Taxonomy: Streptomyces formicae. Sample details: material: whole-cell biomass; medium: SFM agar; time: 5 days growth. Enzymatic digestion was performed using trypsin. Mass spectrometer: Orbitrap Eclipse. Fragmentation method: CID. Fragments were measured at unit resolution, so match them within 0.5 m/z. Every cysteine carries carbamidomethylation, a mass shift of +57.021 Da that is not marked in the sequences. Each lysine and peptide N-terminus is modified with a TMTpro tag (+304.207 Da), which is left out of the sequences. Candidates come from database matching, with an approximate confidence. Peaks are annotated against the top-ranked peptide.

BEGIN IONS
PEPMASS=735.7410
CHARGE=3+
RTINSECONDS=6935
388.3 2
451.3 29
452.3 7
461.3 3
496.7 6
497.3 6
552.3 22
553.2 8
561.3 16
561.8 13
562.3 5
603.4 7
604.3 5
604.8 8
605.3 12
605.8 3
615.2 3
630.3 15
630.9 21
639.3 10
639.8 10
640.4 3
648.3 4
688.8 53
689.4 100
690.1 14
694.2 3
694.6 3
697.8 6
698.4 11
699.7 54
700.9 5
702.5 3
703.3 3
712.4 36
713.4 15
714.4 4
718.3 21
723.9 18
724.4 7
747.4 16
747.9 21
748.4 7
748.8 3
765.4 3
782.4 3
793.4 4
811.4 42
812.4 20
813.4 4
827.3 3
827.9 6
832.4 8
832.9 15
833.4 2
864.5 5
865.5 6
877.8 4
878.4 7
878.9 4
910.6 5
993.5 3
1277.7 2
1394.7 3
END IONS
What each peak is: 451.3 y1, 552.3 y2, 553.2 y2 M+1, 561.3 b8++, 605.3 b9++, 639.3 b10-H2O++, 688.8 b11-H2O++, 712.4 y3, 713.4 y3 M+1, 747.9 b12++, 765.4 b4, 793.4 y4-H2O, 811.4 y4, 812.4 y4 M+1, 832.9 y13-H2O++, 864.5 b5, 910.6 y5, 1277.7 b10-H2O, 1394.7 b11
Interpretation: FAELVGAESSVVCTK (confidence 99%)
Theoretical neutral mass: 2204.2008 Da
Intensity explained: 42%
Cleavages seen: 9 of 14
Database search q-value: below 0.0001
Protein: Probable subtilase-type protease inhibitor (sti, A0A291Q0S2)
Residues: 90-104
Species: Streptomyces formicae
Observed mass: 2204.201 Da
Stretches of unproven order: F1-L4, G6-E8